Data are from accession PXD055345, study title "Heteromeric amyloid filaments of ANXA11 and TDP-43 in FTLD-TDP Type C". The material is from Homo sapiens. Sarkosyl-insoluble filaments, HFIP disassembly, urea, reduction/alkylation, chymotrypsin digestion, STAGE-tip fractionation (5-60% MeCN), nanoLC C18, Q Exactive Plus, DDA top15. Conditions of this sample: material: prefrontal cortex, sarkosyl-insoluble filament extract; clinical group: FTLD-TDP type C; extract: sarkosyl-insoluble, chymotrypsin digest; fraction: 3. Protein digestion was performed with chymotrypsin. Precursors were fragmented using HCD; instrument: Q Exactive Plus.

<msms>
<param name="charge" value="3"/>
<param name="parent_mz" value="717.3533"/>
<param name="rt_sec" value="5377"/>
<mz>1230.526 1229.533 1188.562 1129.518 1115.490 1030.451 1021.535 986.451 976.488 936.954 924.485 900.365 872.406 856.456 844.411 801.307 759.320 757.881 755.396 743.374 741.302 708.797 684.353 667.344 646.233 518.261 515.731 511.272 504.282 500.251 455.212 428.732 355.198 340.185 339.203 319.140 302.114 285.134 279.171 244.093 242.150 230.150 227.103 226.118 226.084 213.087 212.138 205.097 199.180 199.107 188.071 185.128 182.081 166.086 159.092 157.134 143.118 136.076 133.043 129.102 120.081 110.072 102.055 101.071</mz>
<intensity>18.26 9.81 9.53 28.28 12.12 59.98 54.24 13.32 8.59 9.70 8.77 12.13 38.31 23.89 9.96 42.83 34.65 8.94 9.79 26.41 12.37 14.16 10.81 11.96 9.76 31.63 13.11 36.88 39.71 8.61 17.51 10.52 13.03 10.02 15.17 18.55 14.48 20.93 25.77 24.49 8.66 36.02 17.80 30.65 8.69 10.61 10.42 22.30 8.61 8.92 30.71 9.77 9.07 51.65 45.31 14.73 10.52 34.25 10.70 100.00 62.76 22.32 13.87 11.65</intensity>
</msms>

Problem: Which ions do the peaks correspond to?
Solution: 166.09: y1, 279.17: y2, 504.28: y4, 667.34: y5, 924.49: y7, 1021.54: y8, 511.27: y8++, 230.15: b2, 684.35: b6, 755.40: b7, 1030.45: b9, 515.73: b9++, 1129.52: b10, 212.14: b2-H2O, 339.20: internal-PQL, 340.19: internal-PEL, 355.20: internal-KPE, 455.21: internal-PELD, 518.26: internal-PEKY, 743.37: internal-PEKYPQ, 101.07: immonium Q, 102.06: immonium E, 120.08: immonium F, 133.04: immonium C(cam), 136.08: immonium Y

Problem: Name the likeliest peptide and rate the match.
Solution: TKPELDAC[Carbamidomethyl]DVPEKYPQLF
Chance of being right: 99%

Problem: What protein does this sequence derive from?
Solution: Auxilin (DNAJC6, O75061), residues 340 to 357.

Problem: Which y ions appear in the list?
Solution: y1, y2, y4, y5, y7 and y8.

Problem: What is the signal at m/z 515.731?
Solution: m/z 515.731 is labelled b9++, which refers to the first 9 residues (TKPELDACD), charge 2+.

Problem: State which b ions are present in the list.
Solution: b2, b6, b7, b9 and b10.